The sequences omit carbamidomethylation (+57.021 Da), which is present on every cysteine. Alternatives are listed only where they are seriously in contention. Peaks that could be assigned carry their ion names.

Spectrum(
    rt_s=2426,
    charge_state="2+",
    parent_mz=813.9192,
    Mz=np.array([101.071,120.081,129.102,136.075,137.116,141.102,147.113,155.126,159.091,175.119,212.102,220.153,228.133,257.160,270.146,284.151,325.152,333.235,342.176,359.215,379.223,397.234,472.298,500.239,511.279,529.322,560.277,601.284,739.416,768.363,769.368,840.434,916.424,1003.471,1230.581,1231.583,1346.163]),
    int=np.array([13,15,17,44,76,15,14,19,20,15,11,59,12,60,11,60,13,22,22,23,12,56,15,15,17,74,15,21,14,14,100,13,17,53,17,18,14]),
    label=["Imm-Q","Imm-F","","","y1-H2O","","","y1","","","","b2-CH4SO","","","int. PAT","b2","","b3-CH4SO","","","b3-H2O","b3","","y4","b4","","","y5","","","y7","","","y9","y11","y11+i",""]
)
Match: M[Oxidation]K[Label:13C(6)15N(2)]LNISFPATGCQK[Label:13C(6)15N(2)] (0.99)
Modified residues: oxidation on M1, a heavy SILAC label on K2 and a heavy SILAC label on K14
Calculated monoisotopic mass: 1625.8240 Da
Precursor error: -0.1 ppm
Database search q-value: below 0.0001
Observed mass: 1625.824 Da

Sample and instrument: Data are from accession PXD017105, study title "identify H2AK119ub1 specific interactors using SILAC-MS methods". Species sampled: Homo sapiens. Experimental condition: strain: HEK293T; material: nuclear extract pull-down; extract: mononucleosome pull-down, in-gel digest; bait: H2AK119ub1 mononucleosome and unmodified H2A mononucleosome mixed. Protease used: trypsin. Spectra were recorded on Q Exactive using HCD fragmentation.